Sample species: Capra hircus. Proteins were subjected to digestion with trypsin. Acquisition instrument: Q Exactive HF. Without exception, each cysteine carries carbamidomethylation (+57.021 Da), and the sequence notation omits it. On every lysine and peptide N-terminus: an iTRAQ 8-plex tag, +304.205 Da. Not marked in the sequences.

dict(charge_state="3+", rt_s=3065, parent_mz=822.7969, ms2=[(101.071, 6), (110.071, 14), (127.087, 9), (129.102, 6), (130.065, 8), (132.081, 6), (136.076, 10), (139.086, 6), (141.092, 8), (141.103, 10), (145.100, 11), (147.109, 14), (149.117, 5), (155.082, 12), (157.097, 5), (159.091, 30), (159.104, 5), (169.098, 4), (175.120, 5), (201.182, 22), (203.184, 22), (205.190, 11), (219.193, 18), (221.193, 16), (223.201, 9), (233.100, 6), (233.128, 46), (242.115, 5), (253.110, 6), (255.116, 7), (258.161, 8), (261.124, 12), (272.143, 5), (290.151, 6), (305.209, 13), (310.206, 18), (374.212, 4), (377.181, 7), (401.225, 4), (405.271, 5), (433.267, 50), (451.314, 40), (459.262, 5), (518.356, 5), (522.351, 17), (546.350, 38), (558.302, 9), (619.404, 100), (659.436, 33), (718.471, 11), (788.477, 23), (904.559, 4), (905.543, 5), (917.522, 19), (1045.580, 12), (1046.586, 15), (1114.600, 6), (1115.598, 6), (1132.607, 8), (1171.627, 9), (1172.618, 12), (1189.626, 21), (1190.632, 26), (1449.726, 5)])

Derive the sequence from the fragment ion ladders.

Given a precursor m/z of 822.7969 and a charge of 3+, the neutral mass equals 2465.369 Da.

For the y series, read from the C-terminus and start from water plus a proton (19.018):
y1 451.314: +432.296 = K(+304.21)
y2 522.351: +71.037 = A
y3 619.404: +97.053 = P
y4 718.471: +99.067 = V
y5 904.559: +186.088 = W
Last y ion to whole peptide (MH+): 1561.82 = a stretch of undetermined residues

In the b series, reading runs from the N-terminus and begins at a proton (1.007):
b1 433.267: +432.260 = Q with the terminal +304.21
b2 546.350: +113.083 = L/I
b3 659.436: +113.086 = L/I
b4 788.477: +129.041 = E
b5 917.522: +129.045 = E
b6 1045.580: +128.058 = Q
b7 1132.607: +87.027 = S
b8 1189.626: +57.019 = G
b10 1449.726: +260.100 = tentatively E + M, or L/I + M(+15.99), or P + Y, order unknown

Between the cleavages of b 1449.726 and y 904.559, by the precursor mass: 113.10 = L/I

Partial sequence: QLLEEQSG{260.100}LWVPAK. Mass does not tell L from I, so L stands for either.

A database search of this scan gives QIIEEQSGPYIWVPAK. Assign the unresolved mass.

- PY: calculated 260.116, observed 260.100
The whole peptide comes to 2465.378 Da, against 2465.369 measured.

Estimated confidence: confident
Peaks accounted for: y3 = 619.40; b1 = 433.27; internal PY-28 = 233.13; y1 = 451.31; b2 = 546.35; b3 = 659.44; imm(W) = 159.09; b8 isotope = 1190.63; b4 = 788.48; b8 = 1189.63; b5 = 917.52; y3^2 = 310.21; y2 = 522.35; b6 isotope = 1046.59; intact tag = 305.21; internal GP = 155.08; b6 = 1045.58; internal PY = 261.12; y4 = 718.47; imm(Y) = 136.08; internal PA-28 = 141.10; internal GP-28 = 127.09; b8-18 = 1171.63; b7 = 1132.61; b7-18 isotope = 1115.60; b7-18 = 1114.60; imm(Q) = 101.07; a2 = 518.36; a1 = 405.27; b10 = 1449.73; internal PA = 169.10; y5 = 904.56